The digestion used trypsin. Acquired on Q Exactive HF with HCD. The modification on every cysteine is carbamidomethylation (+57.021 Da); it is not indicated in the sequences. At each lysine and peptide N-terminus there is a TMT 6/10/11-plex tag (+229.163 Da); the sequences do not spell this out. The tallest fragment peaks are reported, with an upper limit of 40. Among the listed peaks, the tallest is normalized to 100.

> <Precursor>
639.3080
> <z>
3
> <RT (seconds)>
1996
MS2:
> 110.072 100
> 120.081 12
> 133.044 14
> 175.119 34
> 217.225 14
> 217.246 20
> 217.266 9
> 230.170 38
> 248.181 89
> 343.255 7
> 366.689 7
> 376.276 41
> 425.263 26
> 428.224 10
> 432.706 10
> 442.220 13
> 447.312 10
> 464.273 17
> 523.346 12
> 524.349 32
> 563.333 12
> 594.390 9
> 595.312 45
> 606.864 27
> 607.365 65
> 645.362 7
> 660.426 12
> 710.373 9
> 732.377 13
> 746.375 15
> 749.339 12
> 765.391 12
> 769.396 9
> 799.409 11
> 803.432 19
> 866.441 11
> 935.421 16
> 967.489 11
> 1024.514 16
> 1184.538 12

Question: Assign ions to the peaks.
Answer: 110.072 = imm H; 595.312 = b3; 230.170 = whole tag; 175.119 = y1; 464.273 = b2; 1024.514 = y9; 133.044 = imm C(cam); 732.377 = b4; 120.081 = imm F; 765.391 = y6; 1184.538 = y10; 563.333 = y4; 967.489 = y8; 866.441 = y7; 366.689 = b4^2

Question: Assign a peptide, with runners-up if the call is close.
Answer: SFMHCGTTSDQFLR
P(correct): 99%

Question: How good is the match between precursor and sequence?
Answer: The m/z should be 639.3046 in theory, so the error is +5.3 ppm.